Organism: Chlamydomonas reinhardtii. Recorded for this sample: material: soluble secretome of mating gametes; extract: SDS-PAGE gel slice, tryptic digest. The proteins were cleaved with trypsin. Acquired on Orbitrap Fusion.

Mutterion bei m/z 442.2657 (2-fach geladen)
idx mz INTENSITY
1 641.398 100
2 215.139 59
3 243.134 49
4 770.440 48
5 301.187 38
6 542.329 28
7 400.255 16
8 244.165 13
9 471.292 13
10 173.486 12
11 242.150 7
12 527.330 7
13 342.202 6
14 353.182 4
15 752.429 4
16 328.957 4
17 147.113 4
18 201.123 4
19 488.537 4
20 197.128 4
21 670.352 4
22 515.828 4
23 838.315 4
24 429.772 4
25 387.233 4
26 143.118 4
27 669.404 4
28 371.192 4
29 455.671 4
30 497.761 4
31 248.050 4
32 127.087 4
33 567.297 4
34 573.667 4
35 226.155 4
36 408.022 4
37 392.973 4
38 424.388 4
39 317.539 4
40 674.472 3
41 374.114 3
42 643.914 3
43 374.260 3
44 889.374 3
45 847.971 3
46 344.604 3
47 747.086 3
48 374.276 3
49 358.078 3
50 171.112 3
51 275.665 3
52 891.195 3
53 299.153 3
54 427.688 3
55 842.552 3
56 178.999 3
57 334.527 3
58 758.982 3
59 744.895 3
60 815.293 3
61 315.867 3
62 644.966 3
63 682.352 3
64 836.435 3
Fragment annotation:
147.113	y1 +K
244.165	y2 +P
301.187	y3 +G
400.255	y4 +V
471.292	y5 +A
542.329	y6 +A
641.398	y7 +V
770.440	y8 +E
243.134	b2 +IE
342.202	b3 +V
226.155	y2-H2O
752.429	y8-H2O
215.139	a2
143.118	int VA-CO
171.112	int VA
242.150	int VAA
371.192	int EVAA
Likeliest peptide: IEVAAVGPK (0.99)
Chemical formula: C40H70N10O12
Calculated monoisotopic mass: 882.5175 Da
Error: -0.7 ppm
Source protein: SAM domain-containing protein (CHLRE_16g687966v5, A0A2K3CW66)
Position in protein: 218-226
Organism: Chlamydomonas reinhardtii
Measured neutral mass: 882.517 Da
Order not fixed by the main ion series: none